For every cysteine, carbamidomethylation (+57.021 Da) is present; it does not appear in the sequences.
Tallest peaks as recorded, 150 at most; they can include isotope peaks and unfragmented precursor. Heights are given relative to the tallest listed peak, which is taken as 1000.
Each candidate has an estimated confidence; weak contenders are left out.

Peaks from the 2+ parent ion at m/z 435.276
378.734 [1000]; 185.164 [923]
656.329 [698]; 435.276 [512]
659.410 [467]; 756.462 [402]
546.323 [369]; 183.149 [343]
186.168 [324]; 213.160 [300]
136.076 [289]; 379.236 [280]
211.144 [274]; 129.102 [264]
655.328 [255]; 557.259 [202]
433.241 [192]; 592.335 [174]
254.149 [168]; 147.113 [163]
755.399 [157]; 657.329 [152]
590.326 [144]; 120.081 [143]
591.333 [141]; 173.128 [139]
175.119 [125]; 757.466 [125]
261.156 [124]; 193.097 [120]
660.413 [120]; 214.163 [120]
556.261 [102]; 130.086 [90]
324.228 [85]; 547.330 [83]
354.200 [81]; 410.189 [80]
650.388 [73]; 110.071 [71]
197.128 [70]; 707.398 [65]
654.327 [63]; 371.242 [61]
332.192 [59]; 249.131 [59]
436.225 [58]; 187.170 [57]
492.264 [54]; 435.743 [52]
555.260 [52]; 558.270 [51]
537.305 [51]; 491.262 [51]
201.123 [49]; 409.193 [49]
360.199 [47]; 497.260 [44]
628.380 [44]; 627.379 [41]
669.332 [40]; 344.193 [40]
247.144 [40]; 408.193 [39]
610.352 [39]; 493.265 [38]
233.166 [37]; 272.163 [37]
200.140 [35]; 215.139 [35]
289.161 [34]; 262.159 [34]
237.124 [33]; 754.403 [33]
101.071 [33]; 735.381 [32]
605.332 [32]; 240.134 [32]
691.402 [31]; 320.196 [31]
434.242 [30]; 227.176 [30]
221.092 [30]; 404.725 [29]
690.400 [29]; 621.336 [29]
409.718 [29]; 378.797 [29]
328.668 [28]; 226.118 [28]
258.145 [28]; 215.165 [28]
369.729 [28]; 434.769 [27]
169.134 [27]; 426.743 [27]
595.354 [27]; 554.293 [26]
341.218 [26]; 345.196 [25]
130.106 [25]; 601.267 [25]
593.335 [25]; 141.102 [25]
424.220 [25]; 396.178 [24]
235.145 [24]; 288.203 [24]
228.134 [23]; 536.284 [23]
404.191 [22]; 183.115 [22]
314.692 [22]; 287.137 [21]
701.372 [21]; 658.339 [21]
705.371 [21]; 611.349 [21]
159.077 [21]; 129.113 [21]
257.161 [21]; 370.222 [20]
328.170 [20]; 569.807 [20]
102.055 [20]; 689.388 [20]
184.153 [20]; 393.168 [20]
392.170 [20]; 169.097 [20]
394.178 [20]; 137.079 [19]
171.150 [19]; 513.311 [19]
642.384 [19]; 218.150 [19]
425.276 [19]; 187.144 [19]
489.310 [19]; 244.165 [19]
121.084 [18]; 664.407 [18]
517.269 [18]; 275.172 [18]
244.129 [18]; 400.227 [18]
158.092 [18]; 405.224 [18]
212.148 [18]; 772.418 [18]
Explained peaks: 147.113 [y1 +K] | 275.172 [y2 +Q] | 332.192 [y3 +G] | 433.241 [y4 +T] | 546.323 [y5 +L] | 659.410 [y6 +L] | 756.462 [y7 +P] | 378.734 [y7^2+] | 211.144 [b2 +LP] | 324.228 [b3 +L] | 129.102 [y1-18] | 130.086 [y1-17] | 257.161 [y2-18] | 258.145 [y2-17] | 642.384 [y6-17] | 369.729 [y7-18^2+] | 370.222 [y7-17^2+] | 183.149 [a2] | 435.276 [p^2+] | 287.137 [internal TGQ] | 425.276 [internal PLLT] | 610.352 [internal PLLTGQ] | 101.071 [imm Q] | 130.106 [y1-18 iso1] | 184.153 [a2 iso1] | 212.148 [b2 iso1] | 379.236 [y7^2+ iso1] | 434.242 [y4 iso1] | 547.330 [y5 iso1] | 660.413 [y6 iso1] | 757.466 [y7 iso1]
Proposed peptide: LPLLTGQK
ID confidence: 99%
Modified residues: none
Formula: C40H72N10O11
Calculated mass: 868.5382 Da
Measured neutral mass: 868.537 Da

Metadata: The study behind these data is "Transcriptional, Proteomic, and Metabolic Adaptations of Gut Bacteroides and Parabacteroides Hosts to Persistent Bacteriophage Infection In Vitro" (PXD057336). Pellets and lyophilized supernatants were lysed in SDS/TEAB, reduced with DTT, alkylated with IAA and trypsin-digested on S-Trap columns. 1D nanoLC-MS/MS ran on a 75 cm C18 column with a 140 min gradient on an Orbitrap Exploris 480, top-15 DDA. Enzymatic digestion was performed using trypsin. Precursors were fragmented using HCD; instrument: Orbitrap Exploris 480.